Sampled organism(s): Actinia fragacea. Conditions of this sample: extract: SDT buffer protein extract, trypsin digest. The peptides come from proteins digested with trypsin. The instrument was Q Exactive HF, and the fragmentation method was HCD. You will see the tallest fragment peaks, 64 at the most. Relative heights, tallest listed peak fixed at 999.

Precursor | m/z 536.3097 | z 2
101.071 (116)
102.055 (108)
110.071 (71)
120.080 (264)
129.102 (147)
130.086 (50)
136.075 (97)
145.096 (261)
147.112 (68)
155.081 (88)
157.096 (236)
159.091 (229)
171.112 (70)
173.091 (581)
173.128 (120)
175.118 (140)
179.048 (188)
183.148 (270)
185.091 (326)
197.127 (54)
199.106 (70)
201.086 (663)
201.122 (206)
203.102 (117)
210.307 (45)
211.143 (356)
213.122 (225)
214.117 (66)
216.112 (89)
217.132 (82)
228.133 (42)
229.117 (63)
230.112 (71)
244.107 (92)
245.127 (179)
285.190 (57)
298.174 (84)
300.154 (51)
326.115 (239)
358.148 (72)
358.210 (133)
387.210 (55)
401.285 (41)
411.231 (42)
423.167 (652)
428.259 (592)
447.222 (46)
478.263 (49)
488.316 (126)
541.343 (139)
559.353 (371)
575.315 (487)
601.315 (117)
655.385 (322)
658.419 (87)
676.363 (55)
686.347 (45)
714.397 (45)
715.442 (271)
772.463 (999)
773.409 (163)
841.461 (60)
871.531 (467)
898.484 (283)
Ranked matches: {"AEVGGVASLIR": "99%"}
PTMs: none; Molecular formula: C46H82N14O15; Monoisotopic mass: 1070.6084 Da
Marked peaks: 175.118 is y1; 401.285 is y3; 488.316 is y4; 559.353 is y5; 658.419 is y6; 715.442 is y7; 772.463 is y8; 871.531 is y9; 201.086 is b2; 300.154 is b3; 541.343 is y5-H2O; 173.091 is a2; 214.117 is internal-VGG; 228.133 is internal-GVA; 102.055 is Imm-E